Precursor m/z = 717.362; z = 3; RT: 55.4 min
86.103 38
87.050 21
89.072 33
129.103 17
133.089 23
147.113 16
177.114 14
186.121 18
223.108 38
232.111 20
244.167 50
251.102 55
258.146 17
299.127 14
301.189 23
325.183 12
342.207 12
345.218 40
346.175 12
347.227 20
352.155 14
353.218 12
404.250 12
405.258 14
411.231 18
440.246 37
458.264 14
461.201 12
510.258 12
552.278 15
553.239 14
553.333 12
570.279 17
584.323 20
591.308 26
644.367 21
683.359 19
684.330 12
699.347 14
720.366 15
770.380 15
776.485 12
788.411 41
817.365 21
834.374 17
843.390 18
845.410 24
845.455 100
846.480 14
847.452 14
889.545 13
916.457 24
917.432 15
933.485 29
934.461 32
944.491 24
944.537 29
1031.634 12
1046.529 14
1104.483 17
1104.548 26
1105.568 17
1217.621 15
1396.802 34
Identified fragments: [(147.113, "y1"), (244.167, "y2"), (345.218, "y3"), (644.367, "y5"), (845.455, "y8"), (944.537, "y9"), (1104.548, "y10"), (1217.621, "y11"), (251.102, "b2"), (591.308, "b5"), (720.366, "b6"), (933.485, "b8"), (129.103, "y1-H2O"), (346.175, "b3-H2O"), (461.201, "b4-NH3"), (817.365, "b7-NH3"), (916.457, "b8-NH3"), (223.108, "a2")]
Top candidate: SYLNLENVLC[Carbamidomethyl]VGGSWLTPK
How sure: 0.99
Molecular formula: C97H152N24O29S
Share of listed intensity explained: 39%
Stretches of unproven order: S1-Y2, L3-L5, N7-V8, G12-S14, W15-L16

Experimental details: Experimental condition: organism: Helicobacter pylori. Protease used: trypsin.